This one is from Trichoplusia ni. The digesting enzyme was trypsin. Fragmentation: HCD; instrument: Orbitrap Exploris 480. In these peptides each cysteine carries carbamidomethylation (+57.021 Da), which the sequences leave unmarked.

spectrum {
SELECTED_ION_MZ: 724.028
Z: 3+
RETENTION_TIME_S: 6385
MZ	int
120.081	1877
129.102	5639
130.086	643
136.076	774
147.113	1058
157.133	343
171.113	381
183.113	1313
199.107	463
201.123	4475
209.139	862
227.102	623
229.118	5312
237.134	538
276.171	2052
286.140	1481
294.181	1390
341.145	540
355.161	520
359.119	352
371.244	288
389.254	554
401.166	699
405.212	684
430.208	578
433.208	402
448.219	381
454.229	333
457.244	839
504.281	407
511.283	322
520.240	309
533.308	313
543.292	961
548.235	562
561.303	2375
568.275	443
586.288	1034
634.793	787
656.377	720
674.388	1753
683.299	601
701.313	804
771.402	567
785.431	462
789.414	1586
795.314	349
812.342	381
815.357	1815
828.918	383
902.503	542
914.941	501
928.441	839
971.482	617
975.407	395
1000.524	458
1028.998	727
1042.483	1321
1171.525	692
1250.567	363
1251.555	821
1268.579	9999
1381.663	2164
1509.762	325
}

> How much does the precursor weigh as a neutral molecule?
It is 2169.062 Da, since (m/z − 1.00728) × 3 gives that value.

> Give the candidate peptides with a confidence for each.
IDLGDFKLPENLNDEYFK, high

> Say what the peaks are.
147.113: y1
294.181: y2
457.244: y3
586.288: y4
701.313: y5
815.357: y6
928.441: y7
1042.483: y8
1171.525: y9
1268.579: y10
634.793: y10^2+
1381.663: y11
1509.762: y12
828.918: y13^2+
914.941: y15^2+
971.482: y16^2+
1028.998: y17^2+
229.118: b2
789.414: b7
902.503: b8
129.102: y1-H2O
130.086: y1-NH3
276.171: y2-H2O
568.275: y4-H2O
683.299: y5-H2O
1250.567: y10-H2O
1251.555: y10-NH3
771.402: b7-H2O
201.123: a2
171.113: internal-LG
199.107: internal-PE-CO
227.102: internal-PE
286.140: internal-DLG
341.145: internal-PEN
359.119: internal-NDE
389.254: internal-FKL
401.166: internal-DLGD
433.208: internal-LGDF
448.219: internal-GDFK
454.229: internal-LPEN
504.281: internal-DFKL
120.081: imm F
136.076: imm Y

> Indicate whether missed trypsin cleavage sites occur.
1 altogether: after K7.